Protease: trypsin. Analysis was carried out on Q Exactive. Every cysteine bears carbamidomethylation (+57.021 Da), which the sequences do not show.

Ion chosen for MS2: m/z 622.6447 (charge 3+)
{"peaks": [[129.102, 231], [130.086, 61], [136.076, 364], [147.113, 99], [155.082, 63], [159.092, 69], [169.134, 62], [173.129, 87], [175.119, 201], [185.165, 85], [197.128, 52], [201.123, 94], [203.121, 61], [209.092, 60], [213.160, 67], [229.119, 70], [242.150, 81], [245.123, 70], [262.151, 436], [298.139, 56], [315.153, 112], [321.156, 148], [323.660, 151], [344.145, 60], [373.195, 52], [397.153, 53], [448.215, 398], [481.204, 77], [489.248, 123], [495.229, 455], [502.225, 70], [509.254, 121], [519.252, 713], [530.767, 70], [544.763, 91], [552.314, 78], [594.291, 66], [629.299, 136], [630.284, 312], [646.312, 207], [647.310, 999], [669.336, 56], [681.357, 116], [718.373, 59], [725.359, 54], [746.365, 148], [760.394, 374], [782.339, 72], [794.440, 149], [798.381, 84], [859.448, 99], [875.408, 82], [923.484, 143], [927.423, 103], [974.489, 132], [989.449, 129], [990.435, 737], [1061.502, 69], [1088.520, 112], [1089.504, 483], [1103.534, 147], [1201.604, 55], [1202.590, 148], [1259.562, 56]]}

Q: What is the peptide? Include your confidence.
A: QPGMLHVEDVIQAGESR (confidence 99%)

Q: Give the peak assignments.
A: 647.310: y6, 990.435: b9-NH3, 519.252: y5, 1089.504: b10-NH3, 495.229: b9-H2O^2, 262.151: y2, 448.215: y4, 760.394: y7, 630.284: y6-NH3, 646.312: b6-H2O, 175.119: y1, 323.660: b6-H2O^2, 746.365: b7-NH3, 1202.590: y11, 1103.534: y10, 629.299: y6-H2O, 974.489: y9, 989.449: b9-H2O, 509.254: b5-H2O, 315.153: y6-H2O^2, 1088.520: b10-H2O, 201.123: int VE-CO, 544.763: b10-H2O^2, 185.165: int VI-CO, 875.408: b8-NH3, 242.150: int IQ, 481.204: int HVED, 502.225: y5-NH3, 245.123: y2-NH3, 229.119: int VE, 213.160: int VI, 155.082: int PG, 344.145: int VED, 209.092: b2-NH3, 1201.604: b11-H2O, 397.153: b4-NH3, 373.195: b7-H2O^2

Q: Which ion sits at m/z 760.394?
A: The peak at m/z 760.394 is assigned to y7, which represents the last 7 residues (IQAGESR), charge 1+.

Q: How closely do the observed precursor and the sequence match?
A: Compared with the calculated m/z (622.6440), the error amounts to +1.1 ppm.

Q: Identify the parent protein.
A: Medium-chain acyl-CoA ligase ACSF2, mitochondrial (LOC127356503, A0A8P4KM20), residues 241 to 257.